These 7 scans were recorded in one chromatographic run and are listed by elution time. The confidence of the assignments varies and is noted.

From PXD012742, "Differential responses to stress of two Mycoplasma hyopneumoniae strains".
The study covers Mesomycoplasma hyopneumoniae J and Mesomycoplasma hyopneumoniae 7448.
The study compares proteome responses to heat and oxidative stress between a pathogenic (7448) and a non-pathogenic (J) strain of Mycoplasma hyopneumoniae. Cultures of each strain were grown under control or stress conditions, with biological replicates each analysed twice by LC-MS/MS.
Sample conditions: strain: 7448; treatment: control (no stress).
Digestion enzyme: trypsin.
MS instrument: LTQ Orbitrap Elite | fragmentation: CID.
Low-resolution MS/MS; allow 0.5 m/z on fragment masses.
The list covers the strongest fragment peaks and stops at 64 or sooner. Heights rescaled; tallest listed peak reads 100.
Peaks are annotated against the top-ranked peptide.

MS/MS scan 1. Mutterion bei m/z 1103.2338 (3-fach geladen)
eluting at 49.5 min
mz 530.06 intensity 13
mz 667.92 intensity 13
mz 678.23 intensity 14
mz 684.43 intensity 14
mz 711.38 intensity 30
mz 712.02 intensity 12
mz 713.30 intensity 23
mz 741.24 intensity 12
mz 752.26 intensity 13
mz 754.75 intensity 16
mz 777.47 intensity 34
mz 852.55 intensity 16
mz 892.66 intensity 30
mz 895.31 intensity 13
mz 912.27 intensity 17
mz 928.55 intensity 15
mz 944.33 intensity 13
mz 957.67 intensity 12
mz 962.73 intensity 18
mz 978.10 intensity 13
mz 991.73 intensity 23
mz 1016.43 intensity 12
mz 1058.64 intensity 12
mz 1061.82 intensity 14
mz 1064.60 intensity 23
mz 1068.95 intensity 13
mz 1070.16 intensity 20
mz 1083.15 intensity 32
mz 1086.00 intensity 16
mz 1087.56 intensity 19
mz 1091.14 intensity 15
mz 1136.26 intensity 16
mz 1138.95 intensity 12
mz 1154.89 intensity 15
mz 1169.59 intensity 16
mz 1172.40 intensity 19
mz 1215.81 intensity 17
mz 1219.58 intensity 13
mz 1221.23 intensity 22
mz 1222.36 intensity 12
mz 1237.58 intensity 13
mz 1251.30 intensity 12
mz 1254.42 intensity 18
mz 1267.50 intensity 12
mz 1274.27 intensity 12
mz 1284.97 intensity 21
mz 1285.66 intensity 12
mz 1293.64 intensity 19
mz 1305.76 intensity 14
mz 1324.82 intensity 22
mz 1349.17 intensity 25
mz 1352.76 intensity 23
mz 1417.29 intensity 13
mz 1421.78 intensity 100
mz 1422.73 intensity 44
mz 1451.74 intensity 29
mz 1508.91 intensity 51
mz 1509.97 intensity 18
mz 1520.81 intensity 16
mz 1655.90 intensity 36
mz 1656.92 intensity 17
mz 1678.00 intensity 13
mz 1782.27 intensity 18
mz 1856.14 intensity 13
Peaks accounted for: 777.47 (y8); 892.66 (y9); 991.73 (y10); 1324.82 (y13); 1421.78 (y14); 1508.91 (y15); 1655.90 (y16); 1856.14 (y18); 928.55 (y18^2+); 978.10 (y19^2+); 1284.97 (y25^2+); 1349.17 (y26^2+); 852.55 (b7); 1237.58 (b11); 1352.76 (b12); 1451.74 (b13); 1520.81 (b14-H2O); 711.38 (y14^2+ or a6); 1422.73 (y14 isotope); 1509.97 (y15 isotope); 1656.92 (y16 isotope)
ID: DFQGYKLGQTVDVSIFSPGEFVDVTGTSKGK with an M+1 precursor
Est. probability: 0.98
Next best: none found

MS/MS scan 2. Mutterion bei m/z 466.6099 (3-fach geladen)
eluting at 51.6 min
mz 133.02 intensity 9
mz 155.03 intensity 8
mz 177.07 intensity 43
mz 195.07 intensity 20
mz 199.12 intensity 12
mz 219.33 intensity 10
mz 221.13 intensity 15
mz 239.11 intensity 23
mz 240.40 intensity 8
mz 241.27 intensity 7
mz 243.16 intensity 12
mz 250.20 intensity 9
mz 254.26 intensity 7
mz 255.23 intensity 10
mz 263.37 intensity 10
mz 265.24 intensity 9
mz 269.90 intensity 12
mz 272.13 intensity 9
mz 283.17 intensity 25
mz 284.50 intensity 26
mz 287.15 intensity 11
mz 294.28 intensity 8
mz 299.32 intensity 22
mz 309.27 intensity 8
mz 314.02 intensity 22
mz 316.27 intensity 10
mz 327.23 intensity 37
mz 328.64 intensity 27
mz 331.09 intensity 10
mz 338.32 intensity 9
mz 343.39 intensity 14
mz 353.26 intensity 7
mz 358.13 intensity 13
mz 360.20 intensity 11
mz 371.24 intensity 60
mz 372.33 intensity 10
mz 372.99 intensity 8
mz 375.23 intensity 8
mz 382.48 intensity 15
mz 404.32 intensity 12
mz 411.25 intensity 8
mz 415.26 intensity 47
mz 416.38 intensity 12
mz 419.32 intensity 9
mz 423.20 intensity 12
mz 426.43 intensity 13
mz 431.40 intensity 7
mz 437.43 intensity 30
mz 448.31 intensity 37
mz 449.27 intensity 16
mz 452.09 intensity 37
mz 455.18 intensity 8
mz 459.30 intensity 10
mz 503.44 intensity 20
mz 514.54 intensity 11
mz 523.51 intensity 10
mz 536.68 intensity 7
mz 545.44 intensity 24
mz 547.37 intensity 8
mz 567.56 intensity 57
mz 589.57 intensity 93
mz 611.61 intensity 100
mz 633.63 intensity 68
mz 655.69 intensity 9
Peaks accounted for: 545.44 (y4); 655.69 (y11^2+); 437.43 (y11^3+); 547.37 (b10^2+); 611.61 (b11^2+); 287.15 (y2-NH3)
ID: SIIVNLPDIKER with an M+1 precursor
Est. probability: 0.80
Next best: SIIVN[+0.9840]LPDIKER 0.05
The 1 Da shift has two readings: isotope or deamidation.

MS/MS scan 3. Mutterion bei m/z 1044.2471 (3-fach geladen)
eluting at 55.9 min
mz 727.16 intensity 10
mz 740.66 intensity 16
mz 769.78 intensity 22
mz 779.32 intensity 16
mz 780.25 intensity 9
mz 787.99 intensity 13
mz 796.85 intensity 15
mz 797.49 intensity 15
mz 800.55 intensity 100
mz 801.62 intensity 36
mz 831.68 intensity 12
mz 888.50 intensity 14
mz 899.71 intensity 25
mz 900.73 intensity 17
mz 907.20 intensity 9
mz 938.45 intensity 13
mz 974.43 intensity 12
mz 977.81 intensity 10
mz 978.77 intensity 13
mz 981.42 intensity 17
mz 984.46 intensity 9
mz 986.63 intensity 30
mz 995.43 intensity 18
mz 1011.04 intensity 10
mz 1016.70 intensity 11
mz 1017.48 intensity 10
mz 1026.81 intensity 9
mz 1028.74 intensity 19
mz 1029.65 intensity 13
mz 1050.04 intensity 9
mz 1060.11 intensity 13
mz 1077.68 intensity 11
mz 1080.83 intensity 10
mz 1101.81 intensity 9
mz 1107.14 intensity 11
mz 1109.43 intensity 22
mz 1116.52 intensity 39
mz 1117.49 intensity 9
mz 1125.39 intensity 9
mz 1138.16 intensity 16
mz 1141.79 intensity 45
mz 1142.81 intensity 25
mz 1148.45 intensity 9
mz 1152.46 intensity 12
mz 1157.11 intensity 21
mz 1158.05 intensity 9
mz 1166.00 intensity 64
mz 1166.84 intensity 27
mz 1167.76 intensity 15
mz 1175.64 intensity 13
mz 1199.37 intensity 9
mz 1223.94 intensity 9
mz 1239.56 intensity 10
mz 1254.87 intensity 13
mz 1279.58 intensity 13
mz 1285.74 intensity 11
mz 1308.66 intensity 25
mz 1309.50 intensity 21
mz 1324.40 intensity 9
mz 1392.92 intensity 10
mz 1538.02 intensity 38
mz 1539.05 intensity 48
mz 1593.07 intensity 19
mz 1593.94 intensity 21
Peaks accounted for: 800.55 (y7); 899.71 (y8); 1028.74 (y9); 1141.79 (y10); 1254.87 (y11); 1538.02 (y14); 769.78 (y14^2+); 1593.94 (b15); 797.49 (b15^2+); 1116.52 (b21^2+); 1166.00 (b22^2+); 1279.58 (b24^2+); 1392.92 (b26^2+); 986.63 (b19-H2O^2+); 801.62 (y7 isotope); 900.73 (y8 isotope); 1029.65 (y9 isotope); 1142.81 (y10 isotope)
ID: KVGM[+15.9949]SQ[+0.9840]LFTTEGIAIPVSIIEVPENIVTK
Est. probability: 0.45
Next best: KVGM[+15.9949]SQLFTTEGIAIPVSIIEVPENIVTK with an M+1 precursor 0.25

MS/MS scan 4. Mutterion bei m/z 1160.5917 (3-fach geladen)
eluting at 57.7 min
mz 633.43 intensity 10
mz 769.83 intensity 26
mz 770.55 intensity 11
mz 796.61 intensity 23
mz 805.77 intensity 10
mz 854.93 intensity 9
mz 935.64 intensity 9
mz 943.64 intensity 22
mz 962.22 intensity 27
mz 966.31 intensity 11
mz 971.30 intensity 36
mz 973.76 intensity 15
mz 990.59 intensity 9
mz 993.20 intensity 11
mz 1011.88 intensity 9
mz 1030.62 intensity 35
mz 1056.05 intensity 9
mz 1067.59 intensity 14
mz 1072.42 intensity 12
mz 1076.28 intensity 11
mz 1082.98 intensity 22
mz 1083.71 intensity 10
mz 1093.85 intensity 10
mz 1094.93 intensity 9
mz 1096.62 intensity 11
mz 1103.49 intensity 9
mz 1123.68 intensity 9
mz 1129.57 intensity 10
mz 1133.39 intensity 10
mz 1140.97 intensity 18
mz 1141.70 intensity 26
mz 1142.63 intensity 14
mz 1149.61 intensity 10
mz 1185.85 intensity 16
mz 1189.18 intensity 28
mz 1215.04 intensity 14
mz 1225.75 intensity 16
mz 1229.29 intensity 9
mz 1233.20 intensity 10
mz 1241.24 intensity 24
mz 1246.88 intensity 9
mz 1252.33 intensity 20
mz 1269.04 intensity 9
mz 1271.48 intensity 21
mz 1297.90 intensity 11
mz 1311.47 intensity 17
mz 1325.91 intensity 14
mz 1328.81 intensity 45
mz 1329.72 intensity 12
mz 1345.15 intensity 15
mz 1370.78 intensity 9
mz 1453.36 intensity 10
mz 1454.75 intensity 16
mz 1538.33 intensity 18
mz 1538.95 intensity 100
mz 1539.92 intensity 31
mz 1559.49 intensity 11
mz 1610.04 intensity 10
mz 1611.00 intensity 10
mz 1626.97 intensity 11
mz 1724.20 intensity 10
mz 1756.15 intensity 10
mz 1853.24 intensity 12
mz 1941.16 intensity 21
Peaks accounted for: 633.43 (y5); 796.61 (y6); 943.64 (y7); 1030.62 (y8); 1328.81 (y11); 1538.95 (y13); 1610.04 (y14); 805.77 (y14^2+); 1724.20 (y15); 1011.88 (y18^2+); 1076.28 (y19^2+); 973.76 (b9); 971.30 (b18^2+); 1225.75 (b23^2+); 1538.33 (b28^2+); 1141.70 (y9-NH3); 1083.71 (b10-H2O); 1142.63 (y9-NH3 isotope); 1539.92 (y13 isotope); 1611.00 (y14 isotope)
ID: SKLEADTIDQLN[+0.9840]Q[+0.9840]AVKNAPLGLQSFYLDTER
Est. probability: 0.30
Next best: SKLEADTIDQLN[+0.9840]QAVKN[+0.9840]APLGLQSFYLDTER 0.25; SKLEADTIDQLNQAVENAPLGLQSFYLDTER with an M+1 precursor 0.10; SKLEADTIDQ[+0.9840]LNQ[+0.9840]AVKNAPLGLQSFYLDTER 0.10

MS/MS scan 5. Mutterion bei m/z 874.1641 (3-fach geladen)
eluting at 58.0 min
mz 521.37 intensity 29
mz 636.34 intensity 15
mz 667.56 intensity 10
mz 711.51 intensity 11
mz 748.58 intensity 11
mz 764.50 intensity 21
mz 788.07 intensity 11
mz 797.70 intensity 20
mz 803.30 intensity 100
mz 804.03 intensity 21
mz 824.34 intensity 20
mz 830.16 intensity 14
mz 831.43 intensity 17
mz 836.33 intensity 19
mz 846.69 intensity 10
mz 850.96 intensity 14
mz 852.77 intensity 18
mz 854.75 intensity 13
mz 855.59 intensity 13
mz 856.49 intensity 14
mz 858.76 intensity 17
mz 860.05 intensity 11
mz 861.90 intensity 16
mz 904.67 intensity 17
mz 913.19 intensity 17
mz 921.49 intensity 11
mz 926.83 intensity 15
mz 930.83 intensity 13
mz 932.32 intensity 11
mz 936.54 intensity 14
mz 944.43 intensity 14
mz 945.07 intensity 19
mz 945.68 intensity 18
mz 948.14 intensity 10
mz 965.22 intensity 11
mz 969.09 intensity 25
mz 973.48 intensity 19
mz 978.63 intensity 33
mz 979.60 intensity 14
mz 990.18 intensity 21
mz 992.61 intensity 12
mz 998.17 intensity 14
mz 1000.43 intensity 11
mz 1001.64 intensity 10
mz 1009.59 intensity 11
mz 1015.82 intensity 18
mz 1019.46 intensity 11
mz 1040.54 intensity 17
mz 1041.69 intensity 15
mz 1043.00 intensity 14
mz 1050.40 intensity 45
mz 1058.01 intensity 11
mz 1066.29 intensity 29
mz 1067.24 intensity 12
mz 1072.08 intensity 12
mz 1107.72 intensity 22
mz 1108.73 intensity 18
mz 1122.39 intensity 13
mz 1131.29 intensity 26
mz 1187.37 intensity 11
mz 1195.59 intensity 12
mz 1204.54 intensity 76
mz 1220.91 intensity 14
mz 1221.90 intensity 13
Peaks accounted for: 521.37 (y5); 636.34 (y6); 764.50 (y7); 978.63 (y9); 1107.72 (y10); 667.56 (y12^2+); 945.07 (y17^2+); 1009.59 (y18^2+); 1131.29 (y20^2+); 1204.54 (y21^2+); 1050.40 (b18^2+); 979.60 (y9 isotope); 1108.73 (y10 isotope)
ID: LVFENEKLN[+0.9840]QALLETLKDFGGLK
Est. probability: 0.55
Next best: LVFENEKLNQ[+0.9840]ALLETLKDFGGLK 0.15; LVFENEKLNQALLETLKDFGGLK with an M+1 precursor 0.15
The 1 Da shift has two readings: isotope or deamidation.

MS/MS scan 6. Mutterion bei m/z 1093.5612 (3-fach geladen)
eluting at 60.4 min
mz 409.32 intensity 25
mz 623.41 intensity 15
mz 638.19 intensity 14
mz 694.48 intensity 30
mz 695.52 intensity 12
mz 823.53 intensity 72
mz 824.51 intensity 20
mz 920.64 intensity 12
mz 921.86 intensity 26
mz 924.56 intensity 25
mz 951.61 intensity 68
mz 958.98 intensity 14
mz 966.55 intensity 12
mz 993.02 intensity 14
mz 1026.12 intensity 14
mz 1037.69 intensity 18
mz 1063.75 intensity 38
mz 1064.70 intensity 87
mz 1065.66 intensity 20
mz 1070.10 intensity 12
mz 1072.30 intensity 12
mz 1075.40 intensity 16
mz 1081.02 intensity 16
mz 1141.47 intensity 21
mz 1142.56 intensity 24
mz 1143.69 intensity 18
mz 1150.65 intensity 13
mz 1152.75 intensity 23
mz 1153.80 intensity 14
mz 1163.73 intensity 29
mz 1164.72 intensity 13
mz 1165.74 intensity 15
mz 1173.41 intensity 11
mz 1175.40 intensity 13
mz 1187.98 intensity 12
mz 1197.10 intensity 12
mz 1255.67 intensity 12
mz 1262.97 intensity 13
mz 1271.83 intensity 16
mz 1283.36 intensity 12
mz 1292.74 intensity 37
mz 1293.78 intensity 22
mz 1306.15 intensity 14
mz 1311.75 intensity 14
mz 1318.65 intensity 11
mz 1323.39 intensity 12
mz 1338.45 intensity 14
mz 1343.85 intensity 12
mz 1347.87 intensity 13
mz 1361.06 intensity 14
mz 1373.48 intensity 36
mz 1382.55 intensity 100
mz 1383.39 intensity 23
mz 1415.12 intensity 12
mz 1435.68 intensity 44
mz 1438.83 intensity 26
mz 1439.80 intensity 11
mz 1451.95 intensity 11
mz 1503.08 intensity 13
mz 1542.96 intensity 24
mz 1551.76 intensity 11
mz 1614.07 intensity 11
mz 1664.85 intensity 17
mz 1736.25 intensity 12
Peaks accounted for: 409.32 (y3); 623.41 (y5); 694.48 (y6); 823.53 (y7); 951.61 (y8); 1064.70 (y9); 1163.73 (y10); 1292.74 (y11); 1542.96 (y13); 1614.07 (y14); 1306.15 (y23^2+); 1382.55 (y25^2+); 1070.10 (y30^3+); 1037.69 (b11); 1152.75 (b12); 1435.68 (b28^2+); 1438.83 (y12-NH3); 920.64 (y16^2+ or b10-H2O); 695.52 (y6 isotope); 824.51 (y7 isotope); 1065.66 (y9 isotope); 1153.80 (b12 isotope); 1293.78 (y11 isotope)
ID: AMAAGIPGIRVDGN[+0.9840]DLLASYEVIKEAVDYAR
Est. probability: 0.50
Next best: AMAAGIPGIRVDGNDLLASYEVIKEAVDYAR with an M+1 precursor 0.25
The 1 Da shift has two readings: isotope or deamidation.

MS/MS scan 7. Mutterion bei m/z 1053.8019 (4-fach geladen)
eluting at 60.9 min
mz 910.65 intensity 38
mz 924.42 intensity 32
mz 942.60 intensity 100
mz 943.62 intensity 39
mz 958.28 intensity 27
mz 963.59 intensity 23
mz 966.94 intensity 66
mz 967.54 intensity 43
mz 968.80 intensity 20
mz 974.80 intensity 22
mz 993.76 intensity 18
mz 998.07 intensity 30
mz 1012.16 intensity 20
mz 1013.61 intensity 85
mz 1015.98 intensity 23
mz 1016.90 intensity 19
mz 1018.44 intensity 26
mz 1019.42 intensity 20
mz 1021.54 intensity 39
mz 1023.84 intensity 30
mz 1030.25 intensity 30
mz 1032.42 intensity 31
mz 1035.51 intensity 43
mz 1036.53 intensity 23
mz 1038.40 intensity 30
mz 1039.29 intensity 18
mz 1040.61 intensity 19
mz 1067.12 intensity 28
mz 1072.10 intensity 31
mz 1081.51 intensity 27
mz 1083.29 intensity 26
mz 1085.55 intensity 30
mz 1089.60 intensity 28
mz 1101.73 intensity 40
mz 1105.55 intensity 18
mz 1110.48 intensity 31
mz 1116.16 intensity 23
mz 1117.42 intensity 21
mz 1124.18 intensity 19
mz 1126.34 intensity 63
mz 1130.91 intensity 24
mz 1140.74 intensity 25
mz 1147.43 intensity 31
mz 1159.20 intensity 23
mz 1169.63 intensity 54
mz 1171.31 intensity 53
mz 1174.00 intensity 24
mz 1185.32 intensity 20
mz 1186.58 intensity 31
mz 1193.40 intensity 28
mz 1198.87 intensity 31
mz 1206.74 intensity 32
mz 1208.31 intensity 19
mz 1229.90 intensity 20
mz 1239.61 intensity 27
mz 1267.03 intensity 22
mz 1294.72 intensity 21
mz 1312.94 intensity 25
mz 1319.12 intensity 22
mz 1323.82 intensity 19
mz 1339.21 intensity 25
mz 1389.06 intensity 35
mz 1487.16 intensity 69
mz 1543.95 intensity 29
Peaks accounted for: 942.60 (y9); 1013.61 (y10); 1239.61 (y12); 1021.54 (b10); 910.65 (b17^2+); 1101.73 (b21^2+); 1208.31 (b23^2+); 1487.16 (b28^2+); 943.62 (y9 isotope)
ID: TTDVTGGIEFEPGREMVIPGDNVDLTVELIAPIAVEQGTK with an M+1 precursor
Est. probability: 0.55
Next best: TTDVTGGIEFEPGREMVIPGDN[+0.9840]VDLTVELIAPIAVEQGTK 0.30
The 1 Da shift has two readings: isotope or deamidation.